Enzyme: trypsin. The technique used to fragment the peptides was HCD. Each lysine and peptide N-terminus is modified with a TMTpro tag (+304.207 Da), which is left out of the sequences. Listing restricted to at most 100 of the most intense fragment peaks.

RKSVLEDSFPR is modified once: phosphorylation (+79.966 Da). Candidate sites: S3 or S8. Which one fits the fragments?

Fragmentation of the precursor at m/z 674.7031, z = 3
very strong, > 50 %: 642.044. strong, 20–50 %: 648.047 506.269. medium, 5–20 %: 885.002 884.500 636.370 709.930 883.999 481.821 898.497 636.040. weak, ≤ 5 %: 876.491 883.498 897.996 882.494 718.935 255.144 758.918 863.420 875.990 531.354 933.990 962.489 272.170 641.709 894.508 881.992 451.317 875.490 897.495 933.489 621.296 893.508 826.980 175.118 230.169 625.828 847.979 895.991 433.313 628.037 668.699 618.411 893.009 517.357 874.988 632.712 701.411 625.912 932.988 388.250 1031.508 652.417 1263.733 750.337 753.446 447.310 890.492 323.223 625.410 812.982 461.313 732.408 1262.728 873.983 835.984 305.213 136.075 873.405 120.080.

site: S3 | peptide: RKS[Phospho]VLEDSFPR. With the modification on S3 there is a fit to y4 at 506.269, b7(2+) at 758.918 and y7 at 863.420; with it on S8 there is not.

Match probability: 99%
Annotation:
y1: 175.118
y2: 272.170
y4: 506.269
y5: 621.296
y6: 750.337
y7: 863.420
y8: 962.489
b1: 461.313
b2(2+): 447.310
b6(2+): 701.411
b7(2+): 758.918
y2-NH3: 255.144
y9-H3PO4: 1031.508
y10-H3PO4(2+): 732.408
b3-H3PO4(2+): 481.821
b4-H3PO4(2+): 531.354
b6-H3PO4(2+): 652.417
b7-H3PO4(2+): 709.930
b8-H3PO4(2+): 753.446
b9-H3PO4(2+): 826.980
parent-H3PO4(3+): 642.044
parent-H2O(3+): 668.699
immonium F: 120.080
tag ion: 305.213